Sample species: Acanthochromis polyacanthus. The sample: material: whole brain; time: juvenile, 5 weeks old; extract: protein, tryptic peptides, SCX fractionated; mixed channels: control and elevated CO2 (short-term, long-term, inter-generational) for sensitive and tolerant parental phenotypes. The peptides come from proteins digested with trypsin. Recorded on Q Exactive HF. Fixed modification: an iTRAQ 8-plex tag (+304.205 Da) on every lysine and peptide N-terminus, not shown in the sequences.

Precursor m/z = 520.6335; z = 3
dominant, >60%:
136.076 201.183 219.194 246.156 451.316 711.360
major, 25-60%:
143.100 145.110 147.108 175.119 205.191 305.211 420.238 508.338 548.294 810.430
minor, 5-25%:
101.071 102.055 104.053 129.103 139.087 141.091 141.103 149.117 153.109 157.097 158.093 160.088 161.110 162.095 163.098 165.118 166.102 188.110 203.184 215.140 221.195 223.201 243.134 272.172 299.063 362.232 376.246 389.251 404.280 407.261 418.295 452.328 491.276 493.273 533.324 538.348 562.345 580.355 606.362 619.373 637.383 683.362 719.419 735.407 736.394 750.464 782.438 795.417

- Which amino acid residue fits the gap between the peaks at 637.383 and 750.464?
  The observed gap, 113.081, agrees with the residue mass of leucine or isoleucine (L/I), 113.084.

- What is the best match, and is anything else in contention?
  ADGYVLEGK (very strong)

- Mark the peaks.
  451.32  y1+
246.16  y2-NH3++
711.36  b4+
136.08  Imm-Y
508.34  y2+
548.29  b3+
305.21  whole tag
810.43  b5+
683.36  a4+
102.06  Imm-E
637.38  y3+
376.25  b1+
491.28  b2+
750.46  y4+
619.37  y3-H2O+
782.44  a5+

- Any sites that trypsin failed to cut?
  Count: 0.

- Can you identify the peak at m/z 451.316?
  m/z 451.316 is identified as y1+, representing the last residue (K), charge 1+.